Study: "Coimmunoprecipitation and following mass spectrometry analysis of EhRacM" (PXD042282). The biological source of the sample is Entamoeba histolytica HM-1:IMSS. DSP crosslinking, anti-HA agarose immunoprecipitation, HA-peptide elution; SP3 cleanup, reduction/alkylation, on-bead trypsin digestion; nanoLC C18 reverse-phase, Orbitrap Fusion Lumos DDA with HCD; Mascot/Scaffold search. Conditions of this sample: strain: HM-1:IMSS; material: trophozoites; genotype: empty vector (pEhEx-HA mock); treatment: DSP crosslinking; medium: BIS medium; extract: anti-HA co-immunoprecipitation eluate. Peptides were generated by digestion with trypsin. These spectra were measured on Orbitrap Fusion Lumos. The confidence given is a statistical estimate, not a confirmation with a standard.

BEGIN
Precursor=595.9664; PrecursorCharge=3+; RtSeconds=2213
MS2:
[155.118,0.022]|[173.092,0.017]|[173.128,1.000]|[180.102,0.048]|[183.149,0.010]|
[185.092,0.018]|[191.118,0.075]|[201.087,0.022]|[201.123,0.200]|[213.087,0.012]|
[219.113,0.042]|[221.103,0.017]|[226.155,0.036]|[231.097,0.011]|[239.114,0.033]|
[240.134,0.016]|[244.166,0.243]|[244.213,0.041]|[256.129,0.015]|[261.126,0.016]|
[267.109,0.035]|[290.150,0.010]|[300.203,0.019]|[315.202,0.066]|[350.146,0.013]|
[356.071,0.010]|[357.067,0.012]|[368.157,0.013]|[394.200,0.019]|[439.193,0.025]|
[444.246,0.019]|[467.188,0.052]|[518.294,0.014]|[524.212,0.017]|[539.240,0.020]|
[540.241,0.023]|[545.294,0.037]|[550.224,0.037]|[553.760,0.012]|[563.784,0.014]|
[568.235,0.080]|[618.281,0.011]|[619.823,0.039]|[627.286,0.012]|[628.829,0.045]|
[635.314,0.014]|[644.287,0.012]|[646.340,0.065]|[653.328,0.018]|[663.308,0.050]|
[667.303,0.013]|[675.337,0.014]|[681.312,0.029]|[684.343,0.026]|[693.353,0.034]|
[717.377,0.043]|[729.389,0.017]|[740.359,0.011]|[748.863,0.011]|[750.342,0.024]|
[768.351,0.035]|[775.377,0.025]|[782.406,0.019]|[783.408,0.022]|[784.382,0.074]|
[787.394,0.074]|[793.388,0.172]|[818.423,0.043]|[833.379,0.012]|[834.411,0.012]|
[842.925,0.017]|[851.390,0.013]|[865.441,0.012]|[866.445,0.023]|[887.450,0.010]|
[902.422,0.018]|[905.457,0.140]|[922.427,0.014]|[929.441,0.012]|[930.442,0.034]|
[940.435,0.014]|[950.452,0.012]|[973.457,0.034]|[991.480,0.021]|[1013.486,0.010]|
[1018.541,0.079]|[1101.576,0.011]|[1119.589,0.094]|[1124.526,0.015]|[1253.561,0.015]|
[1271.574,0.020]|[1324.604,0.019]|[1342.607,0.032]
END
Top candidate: TVAEEHTISTATTEAPK - 99%
Molecular formula: C75H124N20O30
Calculated mass: 1784.8792 Da
Mass error: -1.0 ppm
Explained intensity: 69%
Backbone bonds with an ion: 14 of 16
Neutral mass: 1784.877 Da
Order not shown by the fragments: A3-E4, P16-K17
Matched peaks:
y2	244.17
y3	315.20
y4	444.25
y5	545.29
y6	646.34
y7	717.38
y8	818.42
y9	905.46
y10	1018.54
y11	1119.59
y12++	628.83
y13++	693.35
y15++	793.39
y16++	842.93
b2	201.12
b6	667.30
b7	768.35
y2-H2O	226.16
y9-H2O	887.45
y11-H2O	1101.58
y12-H2O++	619.82
y13-H2O++	684.34
y14-H2O++	748.86
y15-H2O++	784.38
y16-NH3++	834.41
b7-H2O	750.34
b9-H2O	950.45
a2	173.13
a7	740.36
int. TA	173.09
int. AE	201.09
int. TE-H2O	213.09
int. HT-H2O	221.10
int. TE	231.10
int. HT	239.11
int. EH	267.11
int. EHT-H2O	350.15
int. EHT	368.16
int. AEEH	467.19
Further peaks fit a co-eluting peptide: AFADPANATDAK, 2+, precursor 596.29. Ions: b2 219.11, b3 290.15, y8 787.39, y9 902.42, y10 973.46